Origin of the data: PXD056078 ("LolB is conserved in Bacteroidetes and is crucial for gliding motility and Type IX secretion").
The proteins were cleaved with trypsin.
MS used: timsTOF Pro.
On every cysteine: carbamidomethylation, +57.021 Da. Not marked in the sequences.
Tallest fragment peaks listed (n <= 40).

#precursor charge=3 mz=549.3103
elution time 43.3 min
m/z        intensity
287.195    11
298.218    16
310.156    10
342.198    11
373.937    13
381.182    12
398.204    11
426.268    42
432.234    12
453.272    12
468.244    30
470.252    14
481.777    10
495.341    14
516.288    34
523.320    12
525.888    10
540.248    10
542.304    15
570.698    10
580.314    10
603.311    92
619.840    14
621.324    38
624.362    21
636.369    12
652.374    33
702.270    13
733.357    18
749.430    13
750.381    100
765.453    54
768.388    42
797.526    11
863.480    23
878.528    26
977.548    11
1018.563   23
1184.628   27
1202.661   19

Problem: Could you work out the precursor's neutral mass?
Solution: The expression (m/z − 1.00728) × 3 evaluates to 1644.909 Da.

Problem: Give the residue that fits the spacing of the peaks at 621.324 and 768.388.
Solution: The spacing comes out at 147.064. That corresponds to phenylalanine (F), residue mass 147.068.

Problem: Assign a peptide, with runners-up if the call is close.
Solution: LAIQPELLFSTQGTK
Estimated probability: 99%

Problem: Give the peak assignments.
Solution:
m/z 621.324: y6
m/z 768.388: y7
m/z 298.218: b3
m/z 426.268: b4
m/z 523.320: b5
m/z 652.374: b6
m/z 765.453: b7
m/z 878.528: b8
m/z 603.311: y6-H2O
m/z 750.381: y7-H2O
m/z 432.234: y8-H2O²⁺
m/z 977.548: y9-NH3
m/z 1202.661: y11-H2O
m/z 453.272: internal-PELL
m/z 468.244: internal-IQPE

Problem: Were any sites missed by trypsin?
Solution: There are none.

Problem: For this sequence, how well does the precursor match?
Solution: The calculated value is m/z 549.3102, and the resulting error is +0.2 ppm.